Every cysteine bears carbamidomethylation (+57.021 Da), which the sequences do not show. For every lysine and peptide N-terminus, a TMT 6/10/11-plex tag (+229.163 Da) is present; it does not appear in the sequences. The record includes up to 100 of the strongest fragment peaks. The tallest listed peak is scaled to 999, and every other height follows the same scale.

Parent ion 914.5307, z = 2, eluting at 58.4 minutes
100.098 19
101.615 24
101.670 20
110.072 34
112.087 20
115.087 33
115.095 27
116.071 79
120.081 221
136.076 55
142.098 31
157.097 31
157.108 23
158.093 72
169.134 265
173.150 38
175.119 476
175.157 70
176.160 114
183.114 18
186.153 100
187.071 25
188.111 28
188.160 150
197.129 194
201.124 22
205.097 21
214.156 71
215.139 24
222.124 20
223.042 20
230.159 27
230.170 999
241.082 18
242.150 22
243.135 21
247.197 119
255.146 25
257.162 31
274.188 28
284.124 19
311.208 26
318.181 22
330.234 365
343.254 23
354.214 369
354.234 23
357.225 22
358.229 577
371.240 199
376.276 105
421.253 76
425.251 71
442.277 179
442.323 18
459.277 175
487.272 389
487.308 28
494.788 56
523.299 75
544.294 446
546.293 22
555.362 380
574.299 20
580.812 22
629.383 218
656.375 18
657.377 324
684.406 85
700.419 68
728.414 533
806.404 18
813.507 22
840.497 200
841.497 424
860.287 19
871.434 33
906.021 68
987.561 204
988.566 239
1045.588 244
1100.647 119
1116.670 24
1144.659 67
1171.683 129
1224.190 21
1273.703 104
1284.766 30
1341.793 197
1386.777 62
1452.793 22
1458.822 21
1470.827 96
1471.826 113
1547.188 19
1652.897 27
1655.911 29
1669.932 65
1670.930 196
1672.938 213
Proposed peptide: QEGLALFGVELAPVR (99%)
Mods: only the fixed ones | Molecular formula: C81[13C]4H139N20[15N]O23 | Calculated monoisotopic mass: 1827.0457 Da | Matched intensity: 79% | Bond coverage: 14 of 14 | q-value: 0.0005 | Protein match: Pre-B-cell leukemia transcription factor-interacting protein 1 (Pbxip1, Q3TVI8) | Protein's organism: Mus musculus
Identified fragments: y1 at 175.12; y2 at 274.19; y3 at 371.24; y4 at 442.28; y5 at 555.36; y6 at 684.41; y8 at 840.50; y9 at 987.56; y10 at 1100.65; y11 at 1171.68; y12 at 1284.77; y13 at 1341.79; y14 at 1470.83; b1 at 358.23; b2 at 487.27; b3 at 544.29; b4 at 657.38; b5 at 728.41; b6 at 841.50; b7 at 988.57; b8 at 1045.59; b9 at 1144.66; b10 at 1273.70; b11 at 1386.78; y1-H2O at 157.11; y1-NH3 at 158.09; y2-NH3 at 257.16; y3-NH3 at 354.21; y4-NH3 at 425.25; a1 at 330.23; a2 at 459.28; a4 at 629.38; a5 at 700.42; a6 at 813.51; p-NH3++ at 906.02; int(GV) at 157.10; int(PV-CO) at 169.13; int(EG) at 187.07; int(PV) at 197.13; int(FG) at 205.10; int(EL-CO) at 215.14; int(GLA) at 242.15; int(EL) at 243.14; int(LFG) at 318.18; Imm-R-NH3 at 112.09; Imm-F at 120.08; cleaved tag at 230.17; y14 iso1 at 1471.83

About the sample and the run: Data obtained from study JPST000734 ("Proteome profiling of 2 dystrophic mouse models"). The sample was obtained from Mus musculus. Experimental condition: strain: C57BL/6 background; material: tibialis anterior muscle; health: mixed: healthy and Duchenne muscular dystrophy models; time: 80 weeks of age; multiplexed genotypes: wild type, mdx, mdx52 (3 mice each); fraction: IEF fraction 48. Digestion was done with trypsin. The spectra come from Q Exactive, and fragmentation was by HCD.